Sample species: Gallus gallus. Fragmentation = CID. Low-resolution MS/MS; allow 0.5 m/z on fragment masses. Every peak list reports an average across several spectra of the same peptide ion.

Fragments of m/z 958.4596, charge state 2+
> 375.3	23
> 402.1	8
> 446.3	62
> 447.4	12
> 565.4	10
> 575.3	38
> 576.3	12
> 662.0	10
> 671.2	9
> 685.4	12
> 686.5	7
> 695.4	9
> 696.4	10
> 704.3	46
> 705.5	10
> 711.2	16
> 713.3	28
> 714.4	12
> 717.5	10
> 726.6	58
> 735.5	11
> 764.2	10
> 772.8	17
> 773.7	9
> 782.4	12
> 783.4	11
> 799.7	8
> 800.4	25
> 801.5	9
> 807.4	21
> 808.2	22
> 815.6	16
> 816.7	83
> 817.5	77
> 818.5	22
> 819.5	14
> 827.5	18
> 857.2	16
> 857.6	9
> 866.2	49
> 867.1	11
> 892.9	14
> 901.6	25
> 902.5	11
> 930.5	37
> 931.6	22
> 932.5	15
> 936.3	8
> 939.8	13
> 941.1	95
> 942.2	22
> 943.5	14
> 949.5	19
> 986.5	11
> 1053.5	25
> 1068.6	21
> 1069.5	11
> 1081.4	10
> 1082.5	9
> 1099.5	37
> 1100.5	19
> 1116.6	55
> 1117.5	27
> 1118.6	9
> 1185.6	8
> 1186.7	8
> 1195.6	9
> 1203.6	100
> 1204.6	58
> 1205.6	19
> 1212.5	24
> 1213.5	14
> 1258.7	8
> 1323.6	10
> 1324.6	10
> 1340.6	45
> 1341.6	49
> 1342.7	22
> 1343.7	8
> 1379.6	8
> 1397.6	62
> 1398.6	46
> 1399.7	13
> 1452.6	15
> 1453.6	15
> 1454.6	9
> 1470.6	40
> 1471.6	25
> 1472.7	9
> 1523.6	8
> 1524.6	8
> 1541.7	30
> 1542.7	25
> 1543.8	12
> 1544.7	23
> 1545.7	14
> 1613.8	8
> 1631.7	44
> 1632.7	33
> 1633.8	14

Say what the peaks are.
ion	m/z
y3 +PCR	375.3
y4 +A	446.3
y5 +E	575.3
y6 +E	704.3
y8 +IL	930.5
y9 +W	1116.6
y10 +S	1203.6
y11 +H	1340.6
y12 +G	1397.6
y13 +F	1544.7
y13^2+	772.8
y14 +S	1631.7
y14^2+	816.7
y15^2+ +V	866.2
y16^2+ +A	901.6
b7	713.3
b8 +S	800.4
b9 +W	986.5
b10 +I	1099.5
b11 +L	1212.5
b12 +E	1341.6
b13 +E	1470.6
b14 +A	1541.7
y10-18	1185.6
y10-17	1186.7
y12-18	1379.6
y14-18	1613.8
b8-18	782.4
b10-18	1081.4
b11-17	1195.6
b13-18	1452.6
b13-17	1453.6
b14-18	1523.6
b14-17	1524.6
a7	685.4
b12-18 or y11-17	1323.6
prec-18^2+	949.5
y4 isotope	447.4
b7 isotope	714.4
b8 isotope	801.5
y8 isotope	931.6
b10 isotope	1100.5
y9 isotope	1117.5
y10 isotope	1204.6
b11 isotope	1213.5
b12 isotope	1342.7
y12 isotope	1398.6
b13-17 isotope	1454.6
b13 isotope	1471.6
b14 isotope	1542.7
y13 isotope	1545.7
y14 isotope	1632.7

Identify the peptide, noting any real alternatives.
#1 NAVSFGHSWILEEAPCR	firm, 99%

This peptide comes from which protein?
Vitellogenin-2 (VTG2, P02845), residues 1740 to 1756.